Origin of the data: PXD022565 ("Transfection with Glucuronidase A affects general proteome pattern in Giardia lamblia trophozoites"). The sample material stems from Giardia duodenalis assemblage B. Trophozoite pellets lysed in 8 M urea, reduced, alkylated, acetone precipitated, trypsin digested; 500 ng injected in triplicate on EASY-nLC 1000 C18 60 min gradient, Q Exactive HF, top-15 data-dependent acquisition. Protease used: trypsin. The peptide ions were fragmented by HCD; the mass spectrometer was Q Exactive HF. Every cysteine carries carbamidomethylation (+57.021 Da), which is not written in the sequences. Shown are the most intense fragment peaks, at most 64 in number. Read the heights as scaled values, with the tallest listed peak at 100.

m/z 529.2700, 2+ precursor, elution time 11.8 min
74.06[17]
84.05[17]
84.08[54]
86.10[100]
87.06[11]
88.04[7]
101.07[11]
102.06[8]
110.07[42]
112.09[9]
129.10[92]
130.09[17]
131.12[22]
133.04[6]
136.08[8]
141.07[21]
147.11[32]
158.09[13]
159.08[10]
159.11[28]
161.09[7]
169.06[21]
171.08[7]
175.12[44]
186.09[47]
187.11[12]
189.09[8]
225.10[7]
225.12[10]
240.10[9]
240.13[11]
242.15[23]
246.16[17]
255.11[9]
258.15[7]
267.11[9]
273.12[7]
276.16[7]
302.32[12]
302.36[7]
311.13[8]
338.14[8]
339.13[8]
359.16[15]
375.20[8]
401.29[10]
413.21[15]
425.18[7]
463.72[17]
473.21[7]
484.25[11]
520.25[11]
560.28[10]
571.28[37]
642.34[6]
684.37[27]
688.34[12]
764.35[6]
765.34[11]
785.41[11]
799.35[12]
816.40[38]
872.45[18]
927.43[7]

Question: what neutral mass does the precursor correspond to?
1056.525 Da; that is (m/z − 1.00728) times 2.

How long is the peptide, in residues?
The peptide has 10 residues.

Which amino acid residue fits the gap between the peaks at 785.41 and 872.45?
The residue matching the gap of 87.04 is serine (S), residue mass 87.03.

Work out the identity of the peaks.
86.10: immonium L/I, 129.10: y1-H2O, 84.08: immonium K-NH3, 186.09: b2, 110.07: immonium H, 571.28: y5, 147.11: y1, 684.37: y6, 169.06: b2-NH3, 872.45: y8, 84.05: immonium E-H2O, 130.09: y1-NH3, 74.06: immonium T, 413.21: y3, 158.09: a2, 484.25: y4, 87.06: immonium N, 520.25: p-H2O 2+, 785.41: y7, 255.11: b3-H2O, 338.14: int(AHE), 102.06: immonium E, 258.15: y2-H2O, 273.12: b3, 425.18: int(SAHE), 276.16: y2

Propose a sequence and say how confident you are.
ANSTISAHEK
Est. probability: 0.90

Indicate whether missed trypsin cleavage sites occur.
Zero.

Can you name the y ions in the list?
y1, y2, y3, y4, y5, y6, y7 and y8.

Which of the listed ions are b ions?
b2 and b3.